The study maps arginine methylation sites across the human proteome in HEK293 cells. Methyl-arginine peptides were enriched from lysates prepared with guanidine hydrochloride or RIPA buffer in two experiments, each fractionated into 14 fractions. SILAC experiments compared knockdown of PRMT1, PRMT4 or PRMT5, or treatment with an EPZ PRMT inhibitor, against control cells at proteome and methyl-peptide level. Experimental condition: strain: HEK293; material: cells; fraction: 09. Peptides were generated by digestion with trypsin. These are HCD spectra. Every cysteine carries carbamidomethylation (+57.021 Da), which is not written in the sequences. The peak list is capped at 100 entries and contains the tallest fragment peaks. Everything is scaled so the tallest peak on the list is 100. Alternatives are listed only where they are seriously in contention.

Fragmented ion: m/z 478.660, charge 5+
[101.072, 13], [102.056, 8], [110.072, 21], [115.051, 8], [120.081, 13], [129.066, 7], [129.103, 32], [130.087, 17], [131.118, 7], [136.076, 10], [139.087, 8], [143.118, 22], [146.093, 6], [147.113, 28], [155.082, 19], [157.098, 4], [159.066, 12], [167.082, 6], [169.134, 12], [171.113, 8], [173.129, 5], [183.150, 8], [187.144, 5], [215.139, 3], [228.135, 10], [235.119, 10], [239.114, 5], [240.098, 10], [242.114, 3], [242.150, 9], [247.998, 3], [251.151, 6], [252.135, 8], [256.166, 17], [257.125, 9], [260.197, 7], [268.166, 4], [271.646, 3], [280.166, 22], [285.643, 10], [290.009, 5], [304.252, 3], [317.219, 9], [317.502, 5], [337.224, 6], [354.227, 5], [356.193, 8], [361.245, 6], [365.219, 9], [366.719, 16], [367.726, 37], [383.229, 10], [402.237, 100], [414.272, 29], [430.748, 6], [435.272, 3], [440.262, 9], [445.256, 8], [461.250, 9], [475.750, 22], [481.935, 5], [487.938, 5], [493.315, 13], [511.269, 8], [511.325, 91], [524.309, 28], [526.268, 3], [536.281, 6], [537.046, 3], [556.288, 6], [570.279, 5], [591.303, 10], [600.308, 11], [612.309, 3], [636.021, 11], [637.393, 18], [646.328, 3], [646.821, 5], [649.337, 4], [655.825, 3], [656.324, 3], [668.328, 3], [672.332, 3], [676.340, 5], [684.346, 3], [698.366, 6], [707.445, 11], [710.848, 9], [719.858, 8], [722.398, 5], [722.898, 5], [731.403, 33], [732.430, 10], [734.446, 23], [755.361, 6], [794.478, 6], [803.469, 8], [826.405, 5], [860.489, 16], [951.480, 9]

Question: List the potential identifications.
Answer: GGLQQPPHLPAGPHAHSPVPPGIK
Confidence: 90%
Alternative assignments: n/a

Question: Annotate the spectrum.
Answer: imm Q = 101.072 | imm H = 110.072 | b(2) = 115.051 | y(1)-18 = 129.103 | y(1)-17 = 130.087 | y(1) = 147.113 | b(3) = 228.135 | internal PPG = 252.135 | y(5)(2+) = 256.166 | y(2) = 260.197 | internal PGI = 268.166 | y(3) = 317.219 | y(7)(2+) = 354.227 | b(4) = 356.193 | internal PPGI = 365.219 | y(4) = 414.272 | internal PPHL = 445.256 | y(15)(3+) = 487.938 | y(5) = 511.325 | y(19)(3+) = 636.021 | y(7) = 707.445 | y(15)-18(2+) = 722.398 | y(15)-18(2+)+i = 722.898 | y(15)(2+) = 731.403 | y(8) = 794.478

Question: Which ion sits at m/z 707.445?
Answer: The ion at m/z 707.445 is y(7), corresponding to the last 7 residues (PVPPGIK), charge 1+.

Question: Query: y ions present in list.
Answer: y1, y2, y3, y4, y5, y7, y8, y15 and y19.

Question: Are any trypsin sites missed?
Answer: No missed cleavages.

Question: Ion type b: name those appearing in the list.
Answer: b2, b3 and b4.